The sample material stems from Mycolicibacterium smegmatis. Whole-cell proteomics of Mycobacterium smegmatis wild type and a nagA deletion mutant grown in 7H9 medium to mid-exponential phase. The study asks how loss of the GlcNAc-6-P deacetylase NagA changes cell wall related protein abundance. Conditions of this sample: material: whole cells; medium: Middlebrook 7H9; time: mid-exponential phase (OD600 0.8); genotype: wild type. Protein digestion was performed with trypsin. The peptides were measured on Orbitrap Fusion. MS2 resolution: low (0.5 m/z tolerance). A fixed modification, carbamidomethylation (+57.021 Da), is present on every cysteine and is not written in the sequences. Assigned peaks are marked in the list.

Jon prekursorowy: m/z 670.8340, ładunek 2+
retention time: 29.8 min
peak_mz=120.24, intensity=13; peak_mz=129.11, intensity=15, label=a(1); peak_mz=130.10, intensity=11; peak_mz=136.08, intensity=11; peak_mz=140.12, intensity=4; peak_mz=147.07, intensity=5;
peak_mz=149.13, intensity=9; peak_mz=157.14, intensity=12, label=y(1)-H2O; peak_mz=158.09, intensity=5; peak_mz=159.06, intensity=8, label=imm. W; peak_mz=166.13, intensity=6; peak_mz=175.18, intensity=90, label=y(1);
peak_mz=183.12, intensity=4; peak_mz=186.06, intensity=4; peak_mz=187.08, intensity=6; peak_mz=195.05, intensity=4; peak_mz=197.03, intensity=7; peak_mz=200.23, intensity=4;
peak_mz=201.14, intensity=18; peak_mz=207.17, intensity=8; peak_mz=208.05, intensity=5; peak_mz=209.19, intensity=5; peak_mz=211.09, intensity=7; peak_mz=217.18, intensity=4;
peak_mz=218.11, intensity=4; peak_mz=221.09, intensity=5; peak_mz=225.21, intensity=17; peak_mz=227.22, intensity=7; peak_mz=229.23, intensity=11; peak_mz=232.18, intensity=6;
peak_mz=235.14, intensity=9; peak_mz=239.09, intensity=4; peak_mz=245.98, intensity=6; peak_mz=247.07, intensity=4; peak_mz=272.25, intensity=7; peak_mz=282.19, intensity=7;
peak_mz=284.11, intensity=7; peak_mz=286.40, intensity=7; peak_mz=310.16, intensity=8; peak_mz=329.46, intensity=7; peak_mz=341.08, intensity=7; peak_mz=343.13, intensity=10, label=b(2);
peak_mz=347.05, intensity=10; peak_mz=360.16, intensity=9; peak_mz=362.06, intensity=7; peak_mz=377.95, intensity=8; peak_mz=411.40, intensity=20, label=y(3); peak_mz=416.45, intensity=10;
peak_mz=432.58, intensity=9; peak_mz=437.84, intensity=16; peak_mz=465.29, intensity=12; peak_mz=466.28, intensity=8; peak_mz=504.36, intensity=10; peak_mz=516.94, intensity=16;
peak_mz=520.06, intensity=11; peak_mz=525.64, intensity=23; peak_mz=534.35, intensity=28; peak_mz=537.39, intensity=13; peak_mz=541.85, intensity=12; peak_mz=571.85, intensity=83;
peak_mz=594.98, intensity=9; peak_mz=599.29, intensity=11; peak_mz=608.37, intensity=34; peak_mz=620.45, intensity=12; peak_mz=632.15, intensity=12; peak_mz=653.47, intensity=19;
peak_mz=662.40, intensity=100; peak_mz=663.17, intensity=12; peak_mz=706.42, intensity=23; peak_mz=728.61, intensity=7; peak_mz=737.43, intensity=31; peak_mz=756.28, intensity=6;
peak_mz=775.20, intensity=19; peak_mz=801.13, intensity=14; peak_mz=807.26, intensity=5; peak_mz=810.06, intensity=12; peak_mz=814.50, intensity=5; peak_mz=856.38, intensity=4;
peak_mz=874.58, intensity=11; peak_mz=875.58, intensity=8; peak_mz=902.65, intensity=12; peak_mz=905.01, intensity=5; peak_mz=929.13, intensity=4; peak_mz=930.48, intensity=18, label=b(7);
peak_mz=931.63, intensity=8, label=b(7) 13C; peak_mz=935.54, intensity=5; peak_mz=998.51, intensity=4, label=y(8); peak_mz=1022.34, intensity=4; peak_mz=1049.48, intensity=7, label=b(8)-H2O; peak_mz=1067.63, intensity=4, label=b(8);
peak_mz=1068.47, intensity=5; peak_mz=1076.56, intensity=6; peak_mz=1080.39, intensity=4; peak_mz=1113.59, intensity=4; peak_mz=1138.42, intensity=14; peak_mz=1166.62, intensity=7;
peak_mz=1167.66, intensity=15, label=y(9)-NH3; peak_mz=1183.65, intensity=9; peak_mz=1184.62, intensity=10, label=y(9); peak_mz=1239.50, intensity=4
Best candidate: RWGSQWEHVR
Match probability: 99%
Runners-up: -
Mods: none | Chemical formula: C60H85N21O15 | Error: +0.0 ppm | Explained intensity: 18% | Backbone bonds with an ion: 5 of 9 | Source protein: Acyl-CoA dehydrogenase FadE36 (fadE36, I7FMQ8) | Residues: 167-176 | Taxon: Mycolicibacterium smegmatis | Precursor neutral mass: 1339.653 Da